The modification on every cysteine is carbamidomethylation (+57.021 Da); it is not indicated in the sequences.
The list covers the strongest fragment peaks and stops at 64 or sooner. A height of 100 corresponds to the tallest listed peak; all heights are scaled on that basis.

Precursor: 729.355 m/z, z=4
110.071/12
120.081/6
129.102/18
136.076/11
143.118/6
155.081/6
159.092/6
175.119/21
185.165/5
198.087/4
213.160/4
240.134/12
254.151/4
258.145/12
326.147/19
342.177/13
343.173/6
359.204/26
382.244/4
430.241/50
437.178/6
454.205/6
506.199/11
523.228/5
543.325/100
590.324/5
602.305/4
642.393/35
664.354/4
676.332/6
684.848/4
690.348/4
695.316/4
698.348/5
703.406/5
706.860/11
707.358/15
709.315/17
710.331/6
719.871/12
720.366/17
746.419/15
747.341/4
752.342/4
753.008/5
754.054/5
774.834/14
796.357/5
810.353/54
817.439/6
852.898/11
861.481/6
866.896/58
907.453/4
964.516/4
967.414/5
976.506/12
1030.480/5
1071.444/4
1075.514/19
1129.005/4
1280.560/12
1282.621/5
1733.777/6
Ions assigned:
175.119 y_1 +R
359.204 y_3 +PS
430.241 y_4 +A
543.325 y_5 +L
642.393 y_6 +V
258.145 b_2 +KE
1280.560 b_12
709.315 b_13(2+) +H
774.834 b_14(2+) +M
810.353 b_15(2+) +A
866.896 b_16(2+) +I
342.177 y_3-NH3
240.134 b_2-H2O
155.081 internal PG
185.165 internal VL-CO
213.160 internal VL
326.147 internal PGGN
454.205 internal PGGNQ
110.071 immonium H
120.081 immonium F
Peptide: KETGFVESAESDHMAIPGGNQSVLAPSR
Conf.: good, 90%
Source protein: Germinal-center associated nuclear protein (MCM3AP, O60318)
Position in protein: 362-389
Organism: Homo sapiens
Residues the ladder does not order: K1-E2, T3-D12, P17-S22, P26-S27

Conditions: Sample conditions: material: SDS-PAGE gel band of immunoprecipitate; treatment: immunoprecipitation with monoclonal antibody; extract: antibody pull-down, in-gel digest. Digest: trypsin. Frag. method: HCD.